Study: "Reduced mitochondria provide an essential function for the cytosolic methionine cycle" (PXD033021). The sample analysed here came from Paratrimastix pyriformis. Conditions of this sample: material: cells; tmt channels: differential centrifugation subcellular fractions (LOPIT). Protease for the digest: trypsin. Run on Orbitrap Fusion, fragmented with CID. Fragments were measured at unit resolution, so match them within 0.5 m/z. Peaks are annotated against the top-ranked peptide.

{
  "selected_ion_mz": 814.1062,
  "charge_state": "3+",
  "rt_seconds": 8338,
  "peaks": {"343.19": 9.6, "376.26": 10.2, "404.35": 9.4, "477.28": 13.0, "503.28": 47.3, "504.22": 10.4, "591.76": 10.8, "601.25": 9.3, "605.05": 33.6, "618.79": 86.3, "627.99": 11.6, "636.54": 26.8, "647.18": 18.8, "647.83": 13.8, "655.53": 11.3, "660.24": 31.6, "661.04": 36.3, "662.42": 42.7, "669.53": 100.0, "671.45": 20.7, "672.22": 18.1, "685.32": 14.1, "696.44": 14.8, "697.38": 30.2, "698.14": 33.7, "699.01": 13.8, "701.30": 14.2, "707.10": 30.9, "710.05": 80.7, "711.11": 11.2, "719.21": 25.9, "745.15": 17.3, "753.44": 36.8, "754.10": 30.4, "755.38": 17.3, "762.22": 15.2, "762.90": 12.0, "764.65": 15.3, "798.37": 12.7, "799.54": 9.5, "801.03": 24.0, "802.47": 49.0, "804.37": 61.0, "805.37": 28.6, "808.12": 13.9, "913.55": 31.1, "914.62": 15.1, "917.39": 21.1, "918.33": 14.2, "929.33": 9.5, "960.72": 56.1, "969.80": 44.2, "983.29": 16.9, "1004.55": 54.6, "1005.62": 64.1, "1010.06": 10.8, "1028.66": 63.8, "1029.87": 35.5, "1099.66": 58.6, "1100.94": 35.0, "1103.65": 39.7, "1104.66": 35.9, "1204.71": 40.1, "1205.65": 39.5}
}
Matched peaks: y4 at 404.35; y5 +V at 503.28; y7 +WD at 804.37; y8 +L at 917.39; y9 +S at 1004.55; y10 +V at 1103.65; y11 +T at 1204.71; y12(2+) +H at 671.45; y13(2+) +A at 707.10; y14(2+) +D at 764.65; y17(3+) +GID at 605.05; b1 +[+229.1629]-L at 343.19; b7 at 913.55; b8 +D at 1028.66; b9 +A at 1099.66; b10(2+) +H at 618.79; b11(2+) +T at 669.53; b12(2+) +V at 719.21; b13(2+) +S at 762.90; b16(2+) +LWD at 969.80; y14-H2O(2+) at 755.38; b17-H2O(2+) at 1010.06; precursor-H2O(3+) at 808.12; y5 M+1 at 504.22; y7 M+1 at 805.37; b7 M+1 at 914.62; y8 M+1 at 918.33
Peptide call: [+229.1629]-LVSVGIDDAHTVSLWDVATGR
Probability correct: 0.99
Elemental formula: C105[13C]4H175N28[15N]O34
Calculated mass: 2439.2961 Da
Mass error: +0.3 ppm
Backbone bonds with an ion: 12 of 20
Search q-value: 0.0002
Organism: Paratrimastix pyriformis
Stretches of unproven order: V2-V4, G5-D7, W15-D16, A18-R21